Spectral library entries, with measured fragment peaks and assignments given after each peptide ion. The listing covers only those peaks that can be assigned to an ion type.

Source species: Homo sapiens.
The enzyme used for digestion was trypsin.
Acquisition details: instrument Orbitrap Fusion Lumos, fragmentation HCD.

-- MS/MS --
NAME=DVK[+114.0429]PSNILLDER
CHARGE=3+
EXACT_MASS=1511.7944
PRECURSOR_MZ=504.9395
mass;I;Ion
175.118;164;y1
187.107;354;a2
215.103;93;b2
304.161;1000;y2
419.189;285;y3
457.241;211;b3
532.272;839;y4
541.274;197;internal K[+114.0429]PSN
645.357;674;y5
755.364;150;b6
758.435;109;y6
868.452;257;b7
Match confidence: 99%

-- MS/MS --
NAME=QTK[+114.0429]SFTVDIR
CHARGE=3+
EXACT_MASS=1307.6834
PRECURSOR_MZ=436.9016
mass;I;Ion
120.080;340;F immonium
158.091;36;y1-NH3
173.128;96;internal TV-CO
175.118;155;y1
183.114;31;internal TV-H2O
201.123;56;internal TV
271.141;35;b4-H2O^2
288.203;1000;y2
330.179;37;internal K[+114.0429]S
403.230;393;y3
502.299;268;y4
541.276;35;b4-H2O
603.346;293;y5
689.324;34;b5-NH3
837.442;59;y7
Match confidence: 99%

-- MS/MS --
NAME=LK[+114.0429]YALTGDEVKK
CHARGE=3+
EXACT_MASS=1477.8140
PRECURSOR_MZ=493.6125
mass;I;Ion
129.102;515;y1-H2O
136.075;604;Y immonium
147.112;292;y1
275.208;310;y2
302.098;164;internal GDE
374.277;113;y3
388.711;394;y7^2
403.147;107;internal TGDE
477.245;160;internal K[+114.0429]YA
503.319;265;y4
519.290;154;b3
590.330;659;b4
675.369;1000;y6
703.414;290;b5
776.414;961;y7
889.499;146;y8
Match confidence: 99%

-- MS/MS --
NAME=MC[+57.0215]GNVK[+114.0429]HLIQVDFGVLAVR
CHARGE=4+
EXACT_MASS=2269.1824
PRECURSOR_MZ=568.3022
mass;I;Ion
158.093;47;y1-NH3
175.119;161;y1
229.659;75;y4^2
264.084;60;a2
274.188;154;y2
292.079;126;b2
343.162;60;internal QVD
345.225;452;y3
458.310;1000;y4
557.375;170;y5
614.399;409;y6
648.320;83;b10^2
755.371;89;b12^2
761.463;155;y7
857.413;120;b14^2
876.499;106;y8
Match confidence: 99%